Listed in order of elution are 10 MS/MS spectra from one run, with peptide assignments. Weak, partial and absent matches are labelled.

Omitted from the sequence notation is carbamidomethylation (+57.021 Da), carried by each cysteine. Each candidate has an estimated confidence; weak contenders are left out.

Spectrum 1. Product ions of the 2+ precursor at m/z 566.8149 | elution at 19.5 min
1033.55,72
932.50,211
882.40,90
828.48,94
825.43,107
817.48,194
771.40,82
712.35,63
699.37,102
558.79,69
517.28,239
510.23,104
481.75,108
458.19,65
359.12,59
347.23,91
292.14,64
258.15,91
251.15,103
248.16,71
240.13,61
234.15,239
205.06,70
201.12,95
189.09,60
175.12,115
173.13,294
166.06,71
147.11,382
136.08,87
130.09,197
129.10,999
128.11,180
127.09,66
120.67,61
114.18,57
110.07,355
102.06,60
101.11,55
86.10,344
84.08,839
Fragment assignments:
y1 +K 147.11
y2 +S 234.15
y3 +I 347.23
y7 817.48
y8 +D 932.50
y9 +T 1033.55
y9^2+ 517.28
b2 +VT 201.12
y1-H2O 129.10
y1-NH3 130.09
a2 173.13
internal DNE 359.12
internal DNEV 458.19
imm(K-NH3) 84.08
imm(L/I) 86.10
imm(K) 101.11
imm(E) 102.06
Candidate: VTDNEVKISK 99%

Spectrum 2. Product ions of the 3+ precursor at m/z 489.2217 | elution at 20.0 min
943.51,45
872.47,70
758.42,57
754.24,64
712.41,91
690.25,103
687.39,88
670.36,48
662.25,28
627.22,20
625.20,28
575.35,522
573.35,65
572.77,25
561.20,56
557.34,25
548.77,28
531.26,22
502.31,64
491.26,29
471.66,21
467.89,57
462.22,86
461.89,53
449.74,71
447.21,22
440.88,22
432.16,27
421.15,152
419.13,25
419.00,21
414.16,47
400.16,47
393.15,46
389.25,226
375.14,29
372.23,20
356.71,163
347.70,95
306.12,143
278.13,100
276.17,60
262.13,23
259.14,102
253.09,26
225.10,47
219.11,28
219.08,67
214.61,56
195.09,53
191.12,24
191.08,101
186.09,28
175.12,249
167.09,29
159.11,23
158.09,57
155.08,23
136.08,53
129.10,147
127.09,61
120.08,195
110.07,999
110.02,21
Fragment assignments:
y1 +R 175.12
y2 +T 276.17
y3 +I 389.25
y5 +SV 575.35
y6 +H 712.41
y6^2+ 356.71
y8^2+ +GE 449.74
b3 +(pyro)-QGH 306.12
b4 +D 421.15
b6 +M(ox)G 625.20
b7 +E 754.24
y1-NH3 158.09
y2-NH3 259.14
y3-NH3 372.23
y5-H2O 557.34
y6-H2O^2+ 347.70
b6-CH4SO 561.20
b7-CH4SO 690.25
a3 278.13
a4 393.15
prec-CH4SO^3+ 467.89
internal GH-CO 167.09
internal GH 195.09
internal HS 225.10
internal HD 253.09
imm(H) 110.07
Candidate: (pyro)-QGHDM(ox)GEHSVITR 99%

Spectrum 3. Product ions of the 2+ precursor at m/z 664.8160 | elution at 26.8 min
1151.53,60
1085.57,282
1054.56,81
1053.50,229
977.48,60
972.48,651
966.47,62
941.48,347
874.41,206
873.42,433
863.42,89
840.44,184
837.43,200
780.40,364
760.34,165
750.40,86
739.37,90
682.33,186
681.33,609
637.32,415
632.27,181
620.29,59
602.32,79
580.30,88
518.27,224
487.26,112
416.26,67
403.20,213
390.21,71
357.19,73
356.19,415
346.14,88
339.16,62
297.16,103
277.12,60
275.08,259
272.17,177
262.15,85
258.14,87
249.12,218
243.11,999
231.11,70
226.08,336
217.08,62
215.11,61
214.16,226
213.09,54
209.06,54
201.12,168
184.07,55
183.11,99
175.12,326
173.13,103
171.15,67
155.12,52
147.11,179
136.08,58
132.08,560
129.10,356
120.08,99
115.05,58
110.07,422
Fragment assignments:
y1 +R 175.12
y2 +S 262.15
y3 +Q 390.21
y4 +Q 518.27
y5 +Y 681.33
y6 +V 780.40
b2 +LS 201.12
y8-CH4SO 977.48
b2-H2O 183.11
a2 173.13
imm(Y) 136.08
Candidate: LSSNM(ox)VYQQSR 99%
Likely also present: NQIVIQNDNNR (2+, m/z 664.34): b2 243.11, b3 356.19, y3 403.20, y5 632.27, y8 972.48, y9 1085.57

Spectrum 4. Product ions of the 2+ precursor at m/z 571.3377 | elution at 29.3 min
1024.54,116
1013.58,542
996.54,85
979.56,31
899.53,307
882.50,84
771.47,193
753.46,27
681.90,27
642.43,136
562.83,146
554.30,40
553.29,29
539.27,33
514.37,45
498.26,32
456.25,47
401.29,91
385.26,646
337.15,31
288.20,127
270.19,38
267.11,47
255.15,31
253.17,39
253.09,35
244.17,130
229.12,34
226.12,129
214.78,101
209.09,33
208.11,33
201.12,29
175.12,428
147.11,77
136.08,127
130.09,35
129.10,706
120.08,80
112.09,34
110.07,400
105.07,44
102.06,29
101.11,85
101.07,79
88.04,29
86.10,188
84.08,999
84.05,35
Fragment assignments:
y1 +R 175.12
y2 +L 288.20
y3 +L 401.29
y4 +I 514.37
y5 +Q 642.43
y6 +E 771.47
y7 +Q 899.53
y8 +N 1013.58
y2-H2O 270.19
y6-H2O 753.46
y7-NH3 882.50
y8-NH3 996.54
b2-NH3 226.12
a1 101.11
prec-NH3^2+ 562.83
imm(E-H2O) 84.05
imm(K-NH3) 84.08
imm(L/I) 86.10
imm(Q) 101.07
imm(E) 102.06
imm(R-NH3) 112.09
Candidate: KNQEQILLR 99%

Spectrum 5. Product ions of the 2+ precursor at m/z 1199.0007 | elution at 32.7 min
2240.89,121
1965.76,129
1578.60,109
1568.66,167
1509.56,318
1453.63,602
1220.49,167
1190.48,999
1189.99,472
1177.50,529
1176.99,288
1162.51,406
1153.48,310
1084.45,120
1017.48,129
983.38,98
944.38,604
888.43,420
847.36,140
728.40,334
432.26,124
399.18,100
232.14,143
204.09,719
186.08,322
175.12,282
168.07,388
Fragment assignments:
y1 +R 175.12
y2 +G 232.14
y4 +TV 432.26
y7 +PAQ 728.40
y8 +C 888.43
y9 +E 1017.48
y10 +C 1177.50
y12 +FE 1453.63
y13 +D 1568.66
b4 399.18
b8 944.38
b10 +FE 1220.49
b12 +CE 1509.56
b16 1965.76
b16^2+ 983.38
prec-H2O^2+ 1189.99
prec-NH3^2+ 1190.48
Candidate: FGGHCNRDFECECPAQTVGR 99%

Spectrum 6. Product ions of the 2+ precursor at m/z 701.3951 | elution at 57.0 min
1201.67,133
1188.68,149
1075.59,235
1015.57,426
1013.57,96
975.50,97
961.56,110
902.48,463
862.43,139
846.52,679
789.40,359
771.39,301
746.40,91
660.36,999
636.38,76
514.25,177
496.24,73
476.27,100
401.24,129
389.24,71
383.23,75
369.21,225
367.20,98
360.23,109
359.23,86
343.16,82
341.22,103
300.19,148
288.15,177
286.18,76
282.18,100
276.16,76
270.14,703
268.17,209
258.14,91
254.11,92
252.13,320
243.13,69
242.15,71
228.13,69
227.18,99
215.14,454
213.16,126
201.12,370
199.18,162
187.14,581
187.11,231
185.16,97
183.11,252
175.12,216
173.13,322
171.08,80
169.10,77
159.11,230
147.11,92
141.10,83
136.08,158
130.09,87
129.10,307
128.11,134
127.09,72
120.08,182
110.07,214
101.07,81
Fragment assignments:
y1 +K 147.11
y2 +E 276.16
y3 +I 389.24
y4 +S 476.27
y6 +PS 660.36
y7 +E 789.40
y8 +I 902.48
y9 +L 1015.57
y11 +SV 1201.67
b2 +VT 201.12
b3 +S 288.15
y1-H2O 129.10
y1-NH3 130.09
y2-H2O 258.14
y7-H2O 771.39
b2-H2O 183.11
b3-H2O 270.14
b4-H2O 369.21
a2 173.13
internal SV-CO 159.11
internal SV-H2O 169.10
internal VL-CO 185.16
internal SV 187.11
internal LI-CO 199.18
internal VL 213.16
internal IE-CO 215.14
internal LI 227.18
internal IE 243.13
internal SVL-H2O 282.18
internal SVL 300.19
internal TSVL 401.24
internal PSSIE 514.25
Candidate: VTSVLIEPSSIEK 99%

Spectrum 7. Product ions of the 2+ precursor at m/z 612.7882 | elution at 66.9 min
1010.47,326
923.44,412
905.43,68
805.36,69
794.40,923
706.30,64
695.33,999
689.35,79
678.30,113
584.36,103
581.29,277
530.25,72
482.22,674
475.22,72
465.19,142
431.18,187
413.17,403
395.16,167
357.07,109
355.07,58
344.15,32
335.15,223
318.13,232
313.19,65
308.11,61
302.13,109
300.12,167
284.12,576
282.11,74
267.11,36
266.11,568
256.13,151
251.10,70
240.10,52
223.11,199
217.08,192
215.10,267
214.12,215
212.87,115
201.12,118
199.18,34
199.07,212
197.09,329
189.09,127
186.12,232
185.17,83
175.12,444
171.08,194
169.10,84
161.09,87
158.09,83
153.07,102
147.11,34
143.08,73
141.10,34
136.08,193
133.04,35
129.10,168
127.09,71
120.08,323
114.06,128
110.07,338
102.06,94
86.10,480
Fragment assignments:
y1 +R 175.12
y2 +C 335.15
y3 +F 482.22
y4 +V 581.29
y5 +N 695.33
y6 +V 794.40
y7 +E 923.44
y8 +S 1010.47
b1 +(ac)-A 114.06
b2 +T 215.10
b3 +S 302.13
b4 +E 431.18
b5 +V 530.25
y1-NH3 158.09
y2-NH3 318.13
y3-NH3 465.19
y5-NH3 678.30
y7-H2O 905.43
b2-H2O 197.09
b3-H2O 284.12
b4-H2O 413.17
internal TS-CO 161.09
internal TS-H2O 171.08
internal VN-CO 186.12
internal TS 189.09
internal SE-H2O 199.07
internal VN 214.12
internal SE 217.08
internal FC 308.11
internal VNV 313.19
imm(E) 102.06
imm(F) 120.08
imm(C(cam)) 133.04
Candidate: (ac)-ATSEVNVFCR 99%

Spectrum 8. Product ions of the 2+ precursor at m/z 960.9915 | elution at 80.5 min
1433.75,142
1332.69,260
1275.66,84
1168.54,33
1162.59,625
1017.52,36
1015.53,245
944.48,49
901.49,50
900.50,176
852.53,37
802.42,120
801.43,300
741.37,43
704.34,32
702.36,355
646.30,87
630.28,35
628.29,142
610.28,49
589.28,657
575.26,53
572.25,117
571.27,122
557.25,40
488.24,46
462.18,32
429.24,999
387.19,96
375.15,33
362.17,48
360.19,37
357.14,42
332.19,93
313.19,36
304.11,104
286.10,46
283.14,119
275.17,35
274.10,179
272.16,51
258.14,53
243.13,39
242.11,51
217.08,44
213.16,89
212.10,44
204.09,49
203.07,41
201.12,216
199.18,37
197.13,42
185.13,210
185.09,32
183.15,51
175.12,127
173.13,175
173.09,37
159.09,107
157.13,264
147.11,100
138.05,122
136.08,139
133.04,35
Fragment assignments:
y1 +K 147.11
y3 +GA 275.17
y4 +G 332.19
y5 +P 429.24
y7 +IC 702.36
y8 +V 801.43
y9 +V 900.50
y10 +D 1015.53
y11 +F 1162.59
y12 +I 1275.66
y14 +TG 1433.75
b2 +AL 185.13
b3 +S 272.16
b4 +D 387.19
b5 +T 488.24
b6 +T 589.28
b7 +G 646.30
b13 1332.69
y2-NH3 201.12
y3-NH3 258.14
y6-NH3 572.25
b6-H2O 571.27
b7-H2O 628.29
b8-H2O 741.37
a2 157.13
internal SD 203.07
internal PGG 212.10
internal VI 213.16
internal DT 217.08
internal PGGA 283.14
internal SDT-H2O 286.10
internal SDT 304.11
internal FDV 362.17
internal DTTG 375.15
imm(C(cam)) 133.04
Candidate: ALSDTTGIFDVVICPGGAK 99%

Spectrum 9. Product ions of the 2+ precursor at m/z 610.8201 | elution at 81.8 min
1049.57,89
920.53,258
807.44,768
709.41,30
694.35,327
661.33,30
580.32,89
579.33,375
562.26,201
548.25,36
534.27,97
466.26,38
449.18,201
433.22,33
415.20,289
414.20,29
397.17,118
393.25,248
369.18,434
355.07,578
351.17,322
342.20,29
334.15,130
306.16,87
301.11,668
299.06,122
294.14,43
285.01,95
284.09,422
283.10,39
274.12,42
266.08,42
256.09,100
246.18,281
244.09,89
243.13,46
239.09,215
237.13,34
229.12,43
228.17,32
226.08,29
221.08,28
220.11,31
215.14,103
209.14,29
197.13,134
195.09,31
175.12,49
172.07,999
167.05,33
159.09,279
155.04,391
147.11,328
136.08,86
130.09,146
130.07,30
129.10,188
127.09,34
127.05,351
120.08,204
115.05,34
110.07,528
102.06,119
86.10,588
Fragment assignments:
y1 +K 147.11
y2 +V 246.18
y3 +F 393.25
y4 +W 579.33
y5 +D 694.35
y6 +L 807.44
y7 +I 920.53
y8 +E 1049.57
b2 +GN 172.07
b3 +E 301.11
b4 +I 414.20
y1-H2O 129.10
y1-NH3 130.09
y2-H2O 228.17
b2-NH3 155.04
b3-H2O 283.10
b3-NH3 284.09
b4-NH3 397.17
internal EI-CO 215.14
internal NE-H2O 226.08
internal LD 229.12
internal EI 243.13
internal NE 244.09
internal WF-CO 306.16
internal WF 334.15
internal ILD 342.20
internal LDW 415.20
internal WFV 433.22
internal DWF 449.18
internal DWFV 548.25
internal LDWF 562.26
imm(L/I) 86.10
imm(E) 102.06
imm(F) 120.08
imm(W) 159.09
Candidate: GNEILDWFVK 99%

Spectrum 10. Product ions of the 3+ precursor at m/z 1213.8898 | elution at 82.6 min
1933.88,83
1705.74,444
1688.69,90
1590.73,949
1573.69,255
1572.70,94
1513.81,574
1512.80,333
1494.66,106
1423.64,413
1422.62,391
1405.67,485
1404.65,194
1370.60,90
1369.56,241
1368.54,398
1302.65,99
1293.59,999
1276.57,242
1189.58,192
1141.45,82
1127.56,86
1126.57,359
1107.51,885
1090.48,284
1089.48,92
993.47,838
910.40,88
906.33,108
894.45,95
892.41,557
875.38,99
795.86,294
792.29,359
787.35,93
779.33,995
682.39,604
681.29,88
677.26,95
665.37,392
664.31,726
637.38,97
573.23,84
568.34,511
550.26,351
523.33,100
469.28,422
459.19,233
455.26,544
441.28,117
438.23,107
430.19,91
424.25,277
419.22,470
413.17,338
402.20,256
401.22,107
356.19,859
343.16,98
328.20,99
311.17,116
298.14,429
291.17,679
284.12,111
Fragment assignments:
y3 +SGK 291.17
y4 +Q 419.22
y5 +M 550.26
y6 +N 664.31
y7 +D 779.33
y8 +L 892.41
y9 +T 993.47
y10 +N 1107.51
y11 +W 1293.59
y12 +E 1422.62
y14 +PA 1590.73
y14^2+ 795.86
y15 +D 1705.74
b4 356.19
b5 +I 469.28
b6 +V 568.34
b7 +N 682.39
b9 +PD 894.45
y4-H2O 401.22
y4-NH3 402.20
y8-NH3 875.38
y10-H2O 1089.48
y10-NH3 1090.48
y11-NH3 1276.57
y14-H2O 1572.70
y14-NH3 1573.69
y14-NH3^2+ 787.35
y15-NH3 1688.69
b7-NH3 665.37
a4 328.20
a5 441.28
internal DPA 284.12
internal PAE 298.14
internal VNP 311.17
internal LDN 343.16
internal DPAE 413.17
internal IVNP 424.25
internal QIVN 455.26
internal PDVM(ox) 459.19
internal PDVM(ox)MS 677.26
Candidate: IGGQIVNPDVM(ox)MSDFSGGIDPAEWNTLDNMQSGK 60% / IGGQIVNPDVMM(ox)SDFSGGIDPAEWNTLDNMQSGK 40%
The site of the modification is ambiguous.

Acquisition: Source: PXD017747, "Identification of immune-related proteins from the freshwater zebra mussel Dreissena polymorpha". Sample source (organism): Dreissena polymorpha. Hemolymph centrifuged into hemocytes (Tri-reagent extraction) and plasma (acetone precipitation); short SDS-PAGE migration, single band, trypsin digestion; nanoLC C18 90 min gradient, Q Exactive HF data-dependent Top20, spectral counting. The protease used was trypsin. MS used: Q Exactive HF.